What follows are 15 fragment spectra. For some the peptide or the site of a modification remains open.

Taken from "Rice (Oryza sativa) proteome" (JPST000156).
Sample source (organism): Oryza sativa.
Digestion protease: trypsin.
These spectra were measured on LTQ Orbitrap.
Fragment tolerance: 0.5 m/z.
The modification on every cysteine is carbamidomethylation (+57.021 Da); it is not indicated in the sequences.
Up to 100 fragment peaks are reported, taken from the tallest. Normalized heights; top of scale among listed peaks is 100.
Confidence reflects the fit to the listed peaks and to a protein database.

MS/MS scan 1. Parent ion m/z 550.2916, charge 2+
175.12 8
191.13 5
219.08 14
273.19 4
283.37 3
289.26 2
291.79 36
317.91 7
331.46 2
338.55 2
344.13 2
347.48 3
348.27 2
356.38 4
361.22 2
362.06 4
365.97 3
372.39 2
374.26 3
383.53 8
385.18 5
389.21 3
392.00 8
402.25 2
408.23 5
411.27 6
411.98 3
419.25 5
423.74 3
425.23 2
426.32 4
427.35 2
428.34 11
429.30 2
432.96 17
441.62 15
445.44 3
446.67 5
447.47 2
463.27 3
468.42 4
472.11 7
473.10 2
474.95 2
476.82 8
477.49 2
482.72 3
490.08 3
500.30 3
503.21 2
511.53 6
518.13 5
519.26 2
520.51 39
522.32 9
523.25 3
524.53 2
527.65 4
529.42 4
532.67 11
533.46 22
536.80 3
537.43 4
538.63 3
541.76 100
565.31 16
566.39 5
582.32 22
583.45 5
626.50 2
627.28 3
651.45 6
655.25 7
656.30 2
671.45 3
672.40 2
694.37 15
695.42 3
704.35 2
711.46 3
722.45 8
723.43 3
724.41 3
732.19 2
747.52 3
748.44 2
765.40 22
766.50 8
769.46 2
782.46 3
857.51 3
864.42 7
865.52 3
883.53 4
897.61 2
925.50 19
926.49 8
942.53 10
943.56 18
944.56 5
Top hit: FAVAEHNRR - 98%
Order not shown by the fragments: F1-A2
Fragment assignments: 175.12: y1, 191.13: a2, 219.08: b2, 291.79: y4^2, 389.21: b4, 392.00: y6^2, 428.34: y3-17, 429.30: y3-17 13C, 441.62: y7^2, 500.30: b5-18, 518.13: b5, 519.26: b5 13C, 541.76: precursor-18^2, 565.31: y4-17, 566.39: y4-17 13C, 582.32: y4, 583.45: y4 13C, 655.25: b6, 656.30: b6 13C, 694.37: y5-17, 695.42: y5-17 13C, 711.46: y5, 765.40: y6-17, 766.50: y6-17 13C, 769.46: b7, 782.46: y6, 864.42: y7-17, 865.52: y7-17 13C, 925.50: b8, 926.49: b8 13C

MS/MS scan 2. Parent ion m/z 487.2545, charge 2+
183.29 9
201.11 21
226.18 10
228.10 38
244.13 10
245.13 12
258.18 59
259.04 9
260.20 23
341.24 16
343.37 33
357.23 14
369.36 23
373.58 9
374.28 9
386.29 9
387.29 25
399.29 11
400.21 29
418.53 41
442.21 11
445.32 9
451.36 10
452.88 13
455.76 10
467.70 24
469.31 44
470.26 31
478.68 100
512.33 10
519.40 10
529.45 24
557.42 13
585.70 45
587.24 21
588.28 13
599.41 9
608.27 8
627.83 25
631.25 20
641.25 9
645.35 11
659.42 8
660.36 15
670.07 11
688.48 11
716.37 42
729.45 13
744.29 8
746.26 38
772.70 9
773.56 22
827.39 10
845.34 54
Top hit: unidentified

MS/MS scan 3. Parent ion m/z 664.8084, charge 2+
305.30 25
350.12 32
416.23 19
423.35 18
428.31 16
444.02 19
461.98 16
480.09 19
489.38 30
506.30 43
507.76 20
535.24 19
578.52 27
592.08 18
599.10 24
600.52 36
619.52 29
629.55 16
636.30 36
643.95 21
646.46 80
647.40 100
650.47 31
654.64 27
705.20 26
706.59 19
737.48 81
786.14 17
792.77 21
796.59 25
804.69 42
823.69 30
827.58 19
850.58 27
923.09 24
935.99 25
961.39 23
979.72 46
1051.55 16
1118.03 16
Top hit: WYEIACFPSR - 65%; or another sequence or form - 35%
Fragment assignments: 350.12: b2, 506.30: y4, 737.48: y6, 823.69: b6, 850.58: y7, 979.72: y8

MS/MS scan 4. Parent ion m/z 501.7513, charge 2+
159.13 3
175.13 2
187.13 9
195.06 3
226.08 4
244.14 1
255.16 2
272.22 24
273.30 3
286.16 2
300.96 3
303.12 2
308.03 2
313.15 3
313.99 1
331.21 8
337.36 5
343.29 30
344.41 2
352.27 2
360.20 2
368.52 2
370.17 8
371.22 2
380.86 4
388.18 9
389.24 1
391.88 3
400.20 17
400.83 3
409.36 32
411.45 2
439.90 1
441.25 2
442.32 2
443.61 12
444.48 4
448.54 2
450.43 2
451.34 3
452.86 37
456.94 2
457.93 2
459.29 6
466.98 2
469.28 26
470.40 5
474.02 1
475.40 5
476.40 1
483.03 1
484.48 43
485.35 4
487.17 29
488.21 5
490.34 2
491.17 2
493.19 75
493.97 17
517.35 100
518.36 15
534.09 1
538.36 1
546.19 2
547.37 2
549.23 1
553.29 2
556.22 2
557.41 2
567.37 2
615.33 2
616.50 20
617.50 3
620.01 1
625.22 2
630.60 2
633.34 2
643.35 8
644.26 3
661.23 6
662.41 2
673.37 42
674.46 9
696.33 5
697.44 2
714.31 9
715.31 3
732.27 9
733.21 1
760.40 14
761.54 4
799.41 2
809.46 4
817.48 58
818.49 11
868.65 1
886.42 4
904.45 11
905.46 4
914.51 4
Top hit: no peptide assigned

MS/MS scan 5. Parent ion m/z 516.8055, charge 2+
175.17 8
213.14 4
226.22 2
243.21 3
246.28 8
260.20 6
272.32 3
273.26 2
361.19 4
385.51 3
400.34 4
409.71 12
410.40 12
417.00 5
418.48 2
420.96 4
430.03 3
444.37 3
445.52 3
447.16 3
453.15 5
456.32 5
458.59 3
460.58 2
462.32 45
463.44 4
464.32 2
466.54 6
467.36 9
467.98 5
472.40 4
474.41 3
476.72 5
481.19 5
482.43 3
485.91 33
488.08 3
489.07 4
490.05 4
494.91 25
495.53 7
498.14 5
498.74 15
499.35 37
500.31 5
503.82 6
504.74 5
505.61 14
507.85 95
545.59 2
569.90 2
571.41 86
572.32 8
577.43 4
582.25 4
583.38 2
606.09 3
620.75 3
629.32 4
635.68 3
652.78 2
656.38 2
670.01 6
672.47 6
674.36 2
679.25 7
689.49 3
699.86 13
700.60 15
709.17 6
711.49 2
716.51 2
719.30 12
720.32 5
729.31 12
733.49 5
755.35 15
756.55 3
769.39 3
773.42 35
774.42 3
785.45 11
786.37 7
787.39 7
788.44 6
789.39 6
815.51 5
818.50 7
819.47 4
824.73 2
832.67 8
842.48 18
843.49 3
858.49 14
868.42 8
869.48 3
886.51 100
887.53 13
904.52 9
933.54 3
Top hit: VTVRDTTLK - 60%; or VTVRDTTIK - 35%
Fragment assignments for the first candidate: 260.20: y2, 361.19: y3, 456.32: b4, 462.32: y4, 463.44: y4 13C, 467.36: y8^2, 507.85: precursor-18^2, 571.41: b5, 572.32: b5 13C, 577.43: y5, 672.47: b6, 733.49: y6, 755.35: b7-18, 773.42: b7, 774.42: b7 13C, 858.49: a8, 886.51: b8, 887.53: b8 13C, 933.54: y8

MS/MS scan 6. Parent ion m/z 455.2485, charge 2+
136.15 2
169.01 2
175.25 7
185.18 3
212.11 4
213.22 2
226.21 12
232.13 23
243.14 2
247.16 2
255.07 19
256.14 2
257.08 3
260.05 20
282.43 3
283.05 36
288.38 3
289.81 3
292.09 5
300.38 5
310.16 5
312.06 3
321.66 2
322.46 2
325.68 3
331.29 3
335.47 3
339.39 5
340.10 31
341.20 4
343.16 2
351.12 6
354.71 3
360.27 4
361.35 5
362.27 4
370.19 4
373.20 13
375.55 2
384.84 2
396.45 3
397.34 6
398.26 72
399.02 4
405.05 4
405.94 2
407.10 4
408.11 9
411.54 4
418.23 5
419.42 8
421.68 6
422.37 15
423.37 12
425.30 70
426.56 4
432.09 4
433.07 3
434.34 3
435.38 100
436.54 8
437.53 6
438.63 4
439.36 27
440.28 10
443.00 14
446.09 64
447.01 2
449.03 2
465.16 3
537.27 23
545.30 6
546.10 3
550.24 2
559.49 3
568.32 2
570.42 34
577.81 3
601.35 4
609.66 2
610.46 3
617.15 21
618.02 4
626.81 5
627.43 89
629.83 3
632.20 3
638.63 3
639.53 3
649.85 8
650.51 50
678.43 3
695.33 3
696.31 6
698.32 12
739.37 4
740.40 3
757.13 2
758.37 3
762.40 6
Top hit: GGPAGLPQGR - 95%
Order not shown by the fragments: L6-P7, G9-R10
Fragment assignments: 212.11: b3, 232.13: y2, 255.07: a4, 283.05: b4, 340.10: b5, 360.27: y3, 398.26: y8^2, 439.36: y4-18, 440.28: y4-18 13C, 446.09: precursor-18^2, 550.24: b7, 570.42: y5, 627.43: y6, 678.43: b8, 698.32: y7

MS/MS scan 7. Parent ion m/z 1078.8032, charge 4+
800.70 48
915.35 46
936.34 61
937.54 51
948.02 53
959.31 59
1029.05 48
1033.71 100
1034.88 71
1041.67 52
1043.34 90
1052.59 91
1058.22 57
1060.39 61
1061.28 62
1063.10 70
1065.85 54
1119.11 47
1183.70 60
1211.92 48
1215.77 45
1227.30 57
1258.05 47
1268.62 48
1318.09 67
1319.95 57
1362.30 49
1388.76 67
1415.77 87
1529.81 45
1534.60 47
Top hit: no peptide assigned

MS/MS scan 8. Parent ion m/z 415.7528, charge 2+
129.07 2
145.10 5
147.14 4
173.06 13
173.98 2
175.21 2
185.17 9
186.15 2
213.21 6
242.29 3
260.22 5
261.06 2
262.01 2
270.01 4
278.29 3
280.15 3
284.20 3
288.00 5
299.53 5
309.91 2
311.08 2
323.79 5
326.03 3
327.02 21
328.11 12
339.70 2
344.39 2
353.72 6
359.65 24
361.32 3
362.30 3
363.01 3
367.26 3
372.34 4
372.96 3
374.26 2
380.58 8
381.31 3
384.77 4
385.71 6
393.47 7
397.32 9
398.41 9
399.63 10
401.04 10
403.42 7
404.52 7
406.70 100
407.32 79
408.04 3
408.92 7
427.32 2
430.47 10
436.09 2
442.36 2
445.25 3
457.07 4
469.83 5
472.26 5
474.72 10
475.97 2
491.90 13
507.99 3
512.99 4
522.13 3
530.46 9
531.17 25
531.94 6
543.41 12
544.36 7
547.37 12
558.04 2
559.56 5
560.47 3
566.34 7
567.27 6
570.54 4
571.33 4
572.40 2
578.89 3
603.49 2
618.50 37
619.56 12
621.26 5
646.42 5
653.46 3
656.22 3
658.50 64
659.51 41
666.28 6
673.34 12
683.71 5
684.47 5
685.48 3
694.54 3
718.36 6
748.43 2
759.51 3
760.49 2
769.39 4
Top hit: ATDLAVLK - 95%
Order not shown by the fragments: none
Fragment assignments: 145.10: a2, 147.14: y1, 173.06: b2, 380.58: y7^2, 401.04: b4, 406.70: precursor-18^2, 430.47: y4, 472.26: b5, 543.41: y5, 571.33: b6, 572.40: b6 13C, 658.50: y6, 684.47: b7, 759.51: y7

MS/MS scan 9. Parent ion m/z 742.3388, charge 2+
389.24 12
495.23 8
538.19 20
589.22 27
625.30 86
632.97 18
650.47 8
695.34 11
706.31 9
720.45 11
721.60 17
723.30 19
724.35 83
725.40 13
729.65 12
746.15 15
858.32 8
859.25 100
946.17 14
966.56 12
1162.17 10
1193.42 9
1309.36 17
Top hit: [-17.0265]-QNYEDLLSSFER - 95%
Order not shown by the fragments: Q1-Y3, S9-E11
Fragment assignments: 389.24: b3, 538.19: y4, 625.30: y5, 632.97: b5, 746.15: b6, 859.25: b7, 946.17: b8, 966.56: y8, 1309.36: b11

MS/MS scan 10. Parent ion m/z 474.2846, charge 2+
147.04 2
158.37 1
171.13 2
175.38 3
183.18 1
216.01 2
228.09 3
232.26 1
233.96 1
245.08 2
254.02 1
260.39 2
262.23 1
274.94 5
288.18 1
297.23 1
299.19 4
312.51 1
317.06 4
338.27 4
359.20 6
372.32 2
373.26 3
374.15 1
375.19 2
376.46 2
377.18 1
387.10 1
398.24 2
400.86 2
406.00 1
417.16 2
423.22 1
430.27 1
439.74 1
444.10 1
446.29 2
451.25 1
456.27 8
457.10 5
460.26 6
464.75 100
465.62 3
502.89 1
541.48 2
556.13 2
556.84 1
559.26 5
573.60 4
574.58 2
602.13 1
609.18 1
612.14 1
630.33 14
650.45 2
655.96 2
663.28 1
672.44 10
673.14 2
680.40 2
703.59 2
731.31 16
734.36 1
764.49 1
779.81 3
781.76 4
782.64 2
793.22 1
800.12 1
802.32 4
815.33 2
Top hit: unassigned

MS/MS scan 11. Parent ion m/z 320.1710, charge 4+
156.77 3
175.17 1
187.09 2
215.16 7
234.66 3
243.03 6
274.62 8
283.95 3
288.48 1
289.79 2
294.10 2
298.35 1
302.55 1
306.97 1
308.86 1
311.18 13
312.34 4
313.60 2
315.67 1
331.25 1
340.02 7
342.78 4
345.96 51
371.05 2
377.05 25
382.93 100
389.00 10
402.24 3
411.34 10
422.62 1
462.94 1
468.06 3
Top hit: LETIHSEGVHR - 95%
Order not shown by the fragments: T3-H5, S6-R11
Fragment assignments: 215.16: a2, 243.03: b2, 342.78: y6^2, 345.96: y9^3, 389.00: y10^3, 411.34: y3 or y7^2

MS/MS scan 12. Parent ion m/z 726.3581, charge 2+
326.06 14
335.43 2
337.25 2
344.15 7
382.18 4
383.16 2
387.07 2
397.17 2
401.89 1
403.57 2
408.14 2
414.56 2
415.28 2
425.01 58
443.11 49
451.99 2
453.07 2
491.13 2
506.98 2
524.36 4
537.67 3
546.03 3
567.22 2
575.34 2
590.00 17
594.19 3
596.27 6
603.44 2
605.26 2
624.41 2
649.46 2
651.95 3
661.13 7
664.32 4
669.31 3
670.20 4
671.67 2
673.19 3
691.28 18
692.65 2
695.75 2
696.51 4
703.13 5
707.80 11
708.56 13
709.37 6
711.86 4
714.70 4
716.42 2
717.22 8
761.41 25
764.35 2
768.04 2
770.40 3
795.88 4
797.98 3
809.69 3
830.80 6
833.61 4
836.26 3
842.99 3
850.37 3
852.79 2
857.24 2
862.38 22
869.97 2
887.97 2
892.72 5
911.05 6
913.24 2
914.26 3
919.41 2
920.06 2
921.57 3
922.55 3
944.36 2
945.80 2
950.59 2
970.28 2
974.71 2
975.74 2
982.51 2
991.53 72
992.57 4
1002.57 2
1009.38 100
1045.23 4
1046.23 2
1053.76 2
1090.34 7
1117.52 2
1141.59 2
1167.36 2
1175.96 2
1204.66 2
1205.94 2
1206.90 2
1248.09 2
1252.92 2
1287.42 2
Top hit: [+42.0106]-AETVFTPSLEGMK - 95%
Order not shown by the fragments: A1-T3, S8-K13
Fragment assignments: 326.06: b3-18, 344.15: b3, 425.01: b4-18, 443.11: b4, 590.00: b5, 664.32: y6, 673.19: b6-18, 691.28: b6, 761.41: y7, 770.40: b7-18, 862.38: y8, 1009.38: y9

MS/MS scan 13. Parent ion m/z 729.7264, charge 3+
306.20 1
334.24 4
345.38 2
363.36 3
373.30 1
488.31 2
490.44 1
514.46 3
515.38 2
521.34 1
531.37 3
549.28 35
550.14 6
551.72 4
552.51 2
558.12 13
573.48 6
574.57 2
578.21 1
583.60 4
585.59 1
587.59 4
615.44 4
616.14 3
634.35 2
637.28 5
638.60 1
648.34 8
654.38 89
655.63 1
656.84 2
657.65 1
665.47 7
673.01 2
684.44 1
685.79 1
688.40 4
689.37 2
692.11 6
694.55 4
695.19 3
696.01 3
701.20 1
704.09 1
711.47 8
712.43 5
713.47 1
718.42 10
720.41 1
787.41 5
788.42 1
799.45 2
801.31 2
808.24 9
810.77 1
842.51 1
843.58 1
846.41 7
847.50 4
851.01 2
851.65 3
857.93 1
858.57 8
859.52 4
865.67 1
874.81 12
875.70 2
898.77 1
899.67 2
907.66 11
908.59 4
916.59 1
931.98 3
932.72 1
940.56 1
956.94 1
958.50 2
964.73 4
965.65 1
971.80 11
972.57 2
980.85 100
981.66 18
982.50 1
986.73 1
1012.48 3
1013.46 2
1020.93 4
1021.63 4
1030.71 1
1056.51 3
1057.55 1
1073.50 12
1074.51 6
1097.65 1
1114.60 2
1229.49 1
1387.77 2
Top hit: unassigned

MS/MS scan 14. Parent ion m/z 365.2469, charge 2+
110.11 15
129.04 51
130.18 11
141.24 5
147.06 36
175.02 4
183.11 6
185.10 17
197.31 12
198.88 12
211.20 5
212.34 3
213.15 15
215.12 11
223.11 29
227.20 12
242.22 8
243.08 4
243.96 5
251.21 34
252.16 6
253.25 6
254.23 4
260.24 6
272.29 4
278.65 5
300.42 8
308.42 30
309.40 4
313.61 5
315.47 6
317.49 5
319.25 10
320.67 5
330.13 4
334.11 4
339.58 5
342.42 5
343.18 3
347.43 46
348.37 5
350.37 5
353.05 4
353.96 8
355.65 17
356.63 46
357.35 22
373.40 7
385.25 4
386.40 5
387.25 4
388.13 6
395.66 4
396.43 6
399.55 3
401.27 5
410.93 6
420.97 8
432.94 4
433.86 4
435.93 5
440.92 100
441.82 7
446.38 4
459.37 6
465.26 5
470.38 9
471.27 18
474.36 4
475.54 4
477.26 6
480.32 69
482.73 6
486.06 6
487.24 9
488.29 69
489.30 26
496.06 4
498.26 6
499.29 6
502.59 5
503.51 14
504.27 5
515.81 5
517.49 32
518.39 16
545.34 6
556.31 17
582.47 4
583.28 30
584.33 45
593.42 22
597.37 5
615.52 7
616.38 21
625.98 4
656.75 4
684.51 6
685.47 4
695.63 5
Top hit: LVSGLIK - 35%; or IVSGILK - 35%; or another sequence or form - 30%
Fragment assignments for the first candidate: 129.04: y1-18, 147.06: y1, 185.10: a2, 213.15: b2, 260.24: y2, 356.63: precursor-18^2, 373.40: y3, 470.38: b5, 517.49: y5, 583.28: b6, 616.38: y6

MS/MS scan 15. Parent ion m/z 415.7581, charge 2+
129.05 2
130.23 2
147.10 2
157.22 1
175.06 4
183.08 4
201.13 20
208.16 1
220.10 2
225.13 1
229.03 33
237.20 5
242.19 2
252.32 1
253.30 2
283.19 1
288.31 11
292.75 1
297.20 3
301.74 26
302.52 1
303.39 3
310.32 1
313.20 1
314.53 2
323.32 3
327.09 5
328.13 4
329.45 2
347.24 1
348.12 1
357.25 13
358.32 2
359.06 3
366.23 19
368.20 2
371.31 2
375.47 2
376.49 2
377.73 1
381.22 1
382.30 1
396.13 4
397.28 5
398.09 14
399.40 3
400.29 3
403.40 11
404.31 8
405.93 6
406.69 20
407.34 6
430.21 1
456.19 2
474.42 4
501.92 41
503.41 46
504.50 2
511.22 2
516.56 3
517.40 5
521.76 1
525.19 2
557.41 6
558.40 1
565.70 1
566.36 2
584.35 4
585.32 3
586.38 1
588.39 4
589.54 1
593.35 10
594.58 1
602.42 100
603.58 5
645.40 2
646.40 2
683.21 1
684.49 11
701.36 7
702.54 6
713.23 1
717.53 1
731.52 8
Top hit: EVVKSIR - 80%; or VEVKTVR - 5%; or another sequence or form - 15%
Fragment assignments for the first candidate: 175.06: y1, 201.13: a2, 229.03: b2, 288.31: y2, 301.74: y5^2, 357.25: y3-18, 406.69: precursor-18^2, 503.41: y4, 504.50: y4 13C, 584.35: y5-18, 602.42: y5, 603.58: y5 13C, 684.49: y6-17, 701.36: y6